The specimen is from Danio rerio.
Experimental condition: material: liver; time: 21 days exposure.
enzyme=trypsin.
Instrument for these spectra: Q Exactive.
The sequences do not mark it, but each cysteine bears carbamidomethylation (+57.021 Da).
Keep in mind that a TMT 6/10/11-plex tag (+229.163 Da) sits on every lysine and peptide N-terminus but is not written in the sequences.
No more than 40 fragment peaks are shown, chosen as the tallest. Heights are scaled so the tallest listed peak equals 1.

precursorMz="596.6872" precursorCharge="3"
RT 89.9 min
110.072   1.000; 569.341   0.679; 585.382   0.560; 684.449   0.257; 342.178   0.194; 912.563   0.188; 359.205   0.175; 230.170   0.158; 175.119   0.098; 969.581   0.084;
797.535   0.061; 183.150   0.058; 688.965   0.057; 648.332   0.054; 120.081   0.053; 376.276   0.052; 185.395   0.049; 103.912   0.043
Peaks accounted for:
mz,ion
110.072,imm. H
175.119,y1
230.170,whole tag
342.178,y3-NH3
359.205,y3
569.341,y5
585.382,b3
684.449,b4
797.535,b5
912.563,b6
969.581,b7
Potential peptides:
1. LLEVIDGHIPLPSR: 99%
Monoisotopic mass: 1787.0508 Da
Backbone bonds with an ion: 8 of 13
From protein: Elongation factor Tu (tufm, Q5BJ17)
Location: 234-247
Taxon: Danio rerio
Precursor neutral mass: 1787.040 Da